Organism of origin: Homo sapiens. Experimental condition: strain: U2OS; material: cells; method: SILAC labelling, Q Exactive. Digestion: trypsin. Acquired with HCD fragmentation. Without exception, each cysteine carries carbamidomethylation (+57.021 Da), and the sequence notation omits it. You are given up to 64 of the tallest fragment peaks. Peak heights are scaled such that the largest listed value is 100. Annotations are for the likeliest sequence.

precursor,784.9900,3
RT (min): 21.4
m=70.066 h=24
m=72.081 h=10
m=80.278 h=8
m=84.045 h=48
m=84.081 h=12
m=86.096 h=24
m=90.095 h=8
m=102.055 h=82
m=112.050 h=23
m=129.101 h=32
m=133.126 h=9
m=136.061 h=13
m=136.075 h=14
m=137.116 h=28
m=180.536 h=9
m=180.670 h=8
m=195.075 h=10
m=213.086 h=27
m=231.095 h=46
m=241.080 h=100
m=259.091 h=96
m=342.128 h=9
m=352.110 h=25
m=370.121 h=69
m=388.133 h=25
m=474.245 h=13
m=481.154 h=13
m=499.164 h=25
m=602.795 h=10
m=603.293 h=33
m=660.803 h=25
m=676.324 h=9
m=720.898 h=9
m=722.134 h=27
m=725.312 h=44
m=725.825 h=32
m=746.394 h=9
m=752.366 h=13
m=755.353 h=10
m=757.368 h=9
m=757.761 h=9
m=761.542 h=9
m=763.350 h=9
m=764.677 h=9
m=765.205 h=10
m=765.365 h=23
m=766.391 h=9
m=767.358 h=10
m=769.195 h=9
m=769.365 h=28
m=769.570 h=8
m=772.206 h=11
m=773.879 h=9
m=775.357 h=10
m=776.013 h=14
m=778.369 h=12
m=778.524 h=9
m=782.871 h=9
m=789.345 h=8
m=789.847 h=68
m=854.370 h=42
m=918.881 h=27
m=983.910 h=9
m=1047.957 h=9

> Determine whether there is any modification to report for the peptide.
Yes, as follows: deamidation on Q10.

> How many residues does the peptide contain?
A total of 19 residues.

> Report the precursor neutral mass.
The expression (m/z − 1.00728) × 3 evaluates to 2351.948 Da.

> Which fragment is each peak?
imm. E-18	84.045
imm. L/I	86.096
a1	102.055
a2	231.095
b2-18	241.080
b2	259.091
b3-18	370.121
b3	388.133
y8^2+	474.245
b4-18	499.164
y10^2+	603.293
y11^2+	660.803
y12^2+	725.312
y13^2+	789.847
y14^2+	854.370
y15^2+	918.881

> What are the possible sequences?
EEEEEEEEDQ[Deamidated]EGDRETTIR
Certainty: confident

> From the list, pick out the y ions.
y8, y10, y11, y12, y13, y14 and y15.